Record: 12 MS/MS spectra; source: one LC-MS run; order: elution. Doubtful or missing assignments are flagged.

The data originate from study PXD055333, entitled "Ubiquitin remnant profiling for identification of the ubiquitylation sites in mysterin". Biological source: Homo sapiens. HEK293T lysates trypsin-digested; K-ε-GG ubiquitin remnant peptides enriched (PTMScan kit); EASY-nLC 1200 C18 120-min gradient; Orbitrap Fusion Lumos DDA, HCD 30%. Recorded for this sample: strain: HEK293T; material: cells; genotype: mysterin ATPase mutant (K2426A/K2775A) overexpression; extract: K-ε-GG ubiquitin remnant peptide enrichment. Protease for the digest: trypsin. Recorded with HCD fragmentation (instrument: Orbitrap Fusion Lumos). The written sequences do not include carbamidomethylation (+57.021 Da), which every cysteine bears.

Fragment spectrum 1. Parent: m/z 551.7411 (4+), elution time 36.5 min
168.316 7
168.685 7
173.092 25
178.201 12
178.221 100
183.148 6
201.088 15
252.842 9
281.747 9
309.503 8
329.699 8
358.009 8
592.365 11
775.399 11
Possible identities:
1. AEASSGDHPTDTEMK(gg)EEQK (55%)
Peaks accounted for:
m/z 173.092: a2
m/z 201.088: b2
m/z 775.399: y5

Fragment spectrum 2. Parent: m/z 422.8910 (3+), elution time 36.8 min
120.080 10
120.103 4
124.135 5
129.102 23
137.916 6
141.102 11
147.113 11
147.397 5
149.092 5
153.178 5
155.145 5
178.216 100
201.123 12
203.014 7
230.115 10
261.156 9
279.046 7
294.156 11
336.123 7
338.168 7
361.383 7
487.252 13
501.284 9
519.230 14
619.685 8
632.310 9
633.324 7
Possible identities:
1. GVHPK(gg)FPEGGK (90%)
Elemental formula: C57H87N17O16
Monoisotopic mass: 1265.6517 Da
Protein match: NADH-cytochrome b5 reductase 1 (CYB5R1, Q9UHQ9)
Position in protein: 120-130
Species: Homo sapiens
Peaks accounted for:
m/z 120.080: immonium F
m/z 129.102: a2
m/z 147.113: y1
m/z 261.156: y3
m/z 294.156: b3
m/z 487.252: y5

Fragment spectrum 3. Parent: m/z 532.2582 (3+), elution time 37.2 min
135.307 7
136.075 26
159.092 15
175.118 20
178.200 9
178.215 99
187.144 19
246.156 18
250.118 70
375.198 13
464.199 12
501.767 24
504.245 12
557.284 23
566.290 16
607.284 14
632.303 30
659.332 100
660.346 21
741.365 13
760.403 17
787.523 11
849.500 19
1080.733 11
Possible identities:
1. NYWEK(gg)KQEEAR (95%)
2. NYWEKK(gg)QEEAR (5%)
Elemental formula: C69H103N21O23
Monoisotopic mass: 1593.7536 Da
Protein match: Hepatocyte growth factor-regulated tyrosine kinase substrate (HGS, O14964)
Position in protein: 333-343
Species: Homo sapiens
Peaks accounted for (best match):
m/z 136.075: immonium Y
m/z 159.092: immonium W
m/z 175.118: y1
m/z 246.156: y2
m/z 250.118: a2
m/z 375.198: y3
m/z 464.199: b3
m/z 501.767: y7^2
m/z 504.245: y4
m/z 557.284: y8-H2O^2
m/z 566.290: y8^2
m/z 632.303: y5
m/z 659.332: y9^2
m/z 760.403: y6

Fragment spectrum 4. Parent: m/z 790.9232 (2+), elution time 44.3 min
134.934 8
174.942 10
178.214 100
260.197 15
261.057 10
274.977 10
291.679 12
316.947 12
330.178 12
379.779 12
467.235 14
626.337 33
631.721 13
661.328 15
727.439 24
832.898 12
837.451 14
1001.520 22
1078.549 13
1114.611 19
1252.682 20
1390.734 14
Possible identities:
1. SK(gg)HLQEQLNELK (90%)
Elemental formula: C67H113N21O23
Monoisotopic mass: 1579.8318 Da
Protein match: Merlin (NF2, P35240)
Position in protein: 532-543
Species: Homo sapiens
Peaks accounted for:
m/z 260.197: y2
m/z 330.178: b2
m/z 467.235: b3
m/z 626.337: y10^2
m/z 661.328: b10^2
m/z 1001.520: y8
m/z 1078.549: b8
m/z 1114.611: y9

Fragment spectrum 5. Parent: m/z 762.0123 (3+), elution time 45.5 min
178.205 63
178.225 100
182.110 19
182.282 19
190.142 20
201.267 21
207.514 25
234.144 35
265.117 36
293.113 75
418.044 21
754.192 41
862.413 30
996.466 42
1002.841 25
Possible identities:
1. YEVSK(gg)SENENQEQIEESK (60%)
Peaks accounted for:
m/z 234.144: y2
m/z 265.117: a2
m/z 293.113: b2
m/z 862.413: y7
m/z 996.466: y16^2

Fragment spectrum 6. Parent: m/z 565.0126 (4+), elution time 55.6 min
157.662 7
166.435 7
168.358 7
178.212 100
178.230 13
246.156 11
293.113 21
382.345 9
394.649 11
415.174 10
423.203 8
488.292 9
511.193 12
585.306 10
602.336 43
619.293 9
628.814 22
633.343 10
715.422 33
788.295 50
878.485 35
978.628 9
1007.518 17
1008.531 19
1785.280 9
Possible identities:
1. NYHSGNDVEAYEYLNK(gg)AR (90%)
Elemental formula: C97H141N29O34
Monoisotopic mass: 2256.0196 Da
Protein match: NEDD8 ultimate buster 1 (NUB1, Q9Y5A7)
Position in protein: 350-367
Species: Homo sapiens
Peaks accounted for:
m/z 246.156: y2
m/z 293.113: internal YE
m/z 394.649: b7^2
m/z 415.174: b3
m/z 488.292: y3
m/z 585.306: y4-NH3
m/z 602.336: y4
m/z 715.422: y5
m/z 788.295: b7
m/z 878.485: y6
m/z 1007.518: y7

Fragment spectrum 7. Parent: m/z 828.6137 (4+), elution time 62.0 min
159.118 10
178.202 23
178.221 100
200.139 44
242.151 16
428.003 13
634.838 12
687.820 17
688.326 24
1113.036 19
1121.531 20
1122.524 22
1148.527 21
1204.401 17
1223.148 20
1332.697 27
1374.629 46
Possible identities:
1. NICEGGEEMDNKFGVEQPEGDEDLTK(gg)EK (55%)
Peaks accounted for:
m/z 200.139: a2
m/z 687.820: y11^2
m/z 688.326: y17^3
m/z 1148.527: y9
m/z 1374.629: y11

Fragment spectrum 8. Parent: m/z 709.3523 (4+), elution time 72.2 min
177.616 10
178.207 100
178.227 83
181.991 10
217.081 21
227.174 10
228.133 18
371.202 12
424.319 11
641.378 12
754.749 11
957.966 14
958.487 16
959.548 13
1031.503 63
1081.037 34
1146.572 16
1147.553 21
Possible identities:
1. LNESVMVFTK(gg)DQTEKEIDEIHSK (55%)
2. LNESVMVFTKDQTEK(gg)EIDEIHSK (35%)
Protein match: E3 ubiquitin-protein ligase RAD18 (RAD18, Q9NS91)
Position in protein: 319-341
Species: Homo sapiens
Peaks accounted for (best match):
m/z 228.133: b2
m/z 371.202: y3
m/z 957.966: y15^2
m/z 1031.503: y16^2
m/z 1081.037: y17^2

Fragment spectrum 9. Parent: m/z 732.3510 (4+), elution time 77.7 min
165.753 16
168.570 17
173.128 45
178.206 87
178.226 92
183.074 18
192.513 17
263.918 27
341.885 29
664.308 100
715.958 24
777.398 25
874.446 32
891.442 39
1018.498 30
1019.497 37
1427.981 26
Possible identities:
1. ETGHVSGPDGQNPEK(gg)IFQNLCDITR (60%)
Peaks accounted for:
m/z 664.308: y5
m/z 777.398: y6
m/z 874.446: y13^2
m/z 891.442: y7
m/z 1019.497: y8

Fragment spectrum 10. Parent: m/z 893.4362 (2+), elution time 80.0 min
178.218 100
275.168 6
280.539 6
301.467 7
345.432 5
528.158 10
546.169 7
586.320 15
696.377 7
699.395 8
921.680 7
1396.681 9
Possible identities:
1. (ac)-GDDSEWLK(gg)LPVDQK (90%)
Elemental formula: C78H120N20O28
Monoisotopic mass: 1784.8581 Da
Protein match: Cytoskeleton-associated protein 5 (CKAP5, Q14008)
Position in protein: 2-15
Species: Homo sapiens
Peaks accounted for:
m/z 275.168: y2
m/z 528.158: b5-H2O
m/z 546.169: b5
m/z 586.320: y5
m/z 699.395: y6
m/z 1396.681: b11

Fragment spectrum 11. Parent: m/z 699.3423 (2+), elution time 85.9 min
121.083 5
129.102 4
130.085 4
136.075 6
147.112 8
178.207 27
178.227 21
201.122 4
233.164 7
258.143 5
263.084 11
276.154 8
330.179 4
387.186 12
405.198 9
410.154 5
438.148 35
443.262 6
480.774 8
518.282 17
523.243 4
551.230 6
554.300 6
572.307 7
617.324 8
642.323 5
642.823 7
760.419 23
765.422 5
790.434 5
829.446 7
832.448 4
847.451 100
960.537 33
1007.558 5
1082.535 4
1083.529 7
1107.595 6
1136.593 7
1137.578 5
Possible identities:
1. LSK(gg)KM(ox)EQM(ox)EK (75%)
2. LSKK(gg)M(ox)EQM(ox)EK (20%)
Protein match: Protein FAM81B (FAM81B, Q96LP2)
Position in protein: 384-393
Species: Homo sapiens
Peaks accounted for (best match):
m/z 129.102: y1-H2O
m/z 130.085: y1-NH3
m/z 147.112: y1
m/z 201.122: b2
m/z 258.143: y2-H2O
m/z 276.154: y2
m/z 443.262: b3
m/z 847.451: b6

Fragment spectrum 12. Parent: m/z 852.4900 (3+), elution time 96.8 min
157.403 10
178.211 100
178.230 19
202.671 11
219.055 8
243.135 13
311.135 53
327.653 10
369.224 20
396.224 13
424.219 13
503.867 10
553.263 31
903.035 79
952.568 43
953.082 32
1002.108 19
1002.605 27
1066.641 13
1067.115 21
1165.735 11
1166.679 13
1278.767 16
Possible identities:
1. (pyro)-QAQIEVVPSASALIIKALK(gg)EPPR (45%)
2. (pyro)-QAQIEVVPSASALIIK(gg)ALKEPPR (45%)
Protein match: Large ribosomal subunit protein uL11 (RPL12, P30050)
Position in protein: 68-90
Species: Homo sapiens
Peaks accounted for (best match):
m/z 243.135: internal IE
m/z 311.135: b3
m/z 369.224: y3
m/z 396.224: a4
m/z 424.219: b4
m/z 553.263: b5
m/z 903.035: y16^2
m/z 952.568: y17^2
m/z 1002.108: y18^2
m/z 1002.605: y18^2 M+1